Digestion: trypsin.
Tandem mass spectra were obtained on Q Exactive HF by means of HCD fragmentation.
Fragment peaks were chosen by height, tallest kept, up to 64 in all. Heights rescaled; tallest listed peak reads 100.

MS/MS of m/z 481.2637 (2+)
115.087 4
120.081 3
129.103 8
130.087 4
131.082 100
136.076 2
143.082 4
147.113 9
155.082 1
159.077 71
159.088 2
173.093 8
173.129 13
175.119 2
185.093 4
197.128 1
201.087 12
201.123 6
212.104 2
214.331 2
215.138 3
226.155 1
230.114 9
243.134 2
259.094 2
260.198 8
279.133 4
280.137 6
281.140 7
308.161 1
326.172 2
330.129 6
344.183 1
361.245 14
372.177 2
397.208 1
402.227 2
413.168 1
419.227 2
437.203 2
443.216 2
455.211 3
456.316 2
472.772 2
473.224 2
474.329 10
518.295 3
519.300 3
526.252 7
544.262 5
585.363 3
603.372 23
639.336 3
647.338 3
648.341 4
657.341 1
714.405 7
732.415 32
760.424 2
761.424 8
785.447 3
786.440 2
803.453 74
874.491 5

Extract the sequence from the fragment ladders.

The precursor is at m/z 481.2637, its charge is 2+, and its neutral mass is 960.513 Da.

The y ladder begins at 19.018 (water plus a proton) and is read from the C-terminus:
y1 147.113: +128.095 = K
y2 260.198: +113.085 = L/I
y3 361.245: +101.047 = T
y4 474.329: +113.084 = L/I
y5 603.372: +129.043 = E
y6 732.415: +129.043 = E
y7 803.453: +71.038 = A
y8 874.491: +71.038 = A
MH+ - last y ion: 87.03 = S

b fragments, read from the N-terminus, starting with one proton (1.007):
b2 159.077: +158.070 = a gap that may be A + S, or G + T (this step gives no order)
b3 230.114: +71.037 = A

SAAEELTLK matches; calculated mass 960.513 Da. These steps cannot tell L from I.

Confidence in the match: confident, 99%
Interpreted peaks: 131.08 (a2) | 803.45 (y7) | 159.08 (b2) | 732.42 (y6) | 603.37 (y5) | 361.25 (y3) | 201.09 (internal AE) | 474.33 (y4) | 147.11 (y1) | 230.11 (b3) | 129.10 (y1-H2O) | 260.20 (y2) | 173.09 (internal AE-CO) | 714.41 (y6-H2O) | 330.13 (internal AEE) | 874.49 (y8) | 143.08 (internal AA) | 115.09 (internal AA-CO) | 130.09 (y1-NH3) | 215.14 (internal LT) | 785.45 (y7-H2O) | 585.36 (y5-H2O) | 443.22 (internal AEEL) | 259.09 (internal EE) | 243.13 (internal EL) | 402.23 (y7++) | 212.10 (b3-H2O) | 372.18 (internal EEL) | 326.17 (internal ELT-H2O) | 473.22 (internal EELT) | 456.32 (y4-H2O) | 344.18 (internal ELT) | 197.13 (internal LT-H2O)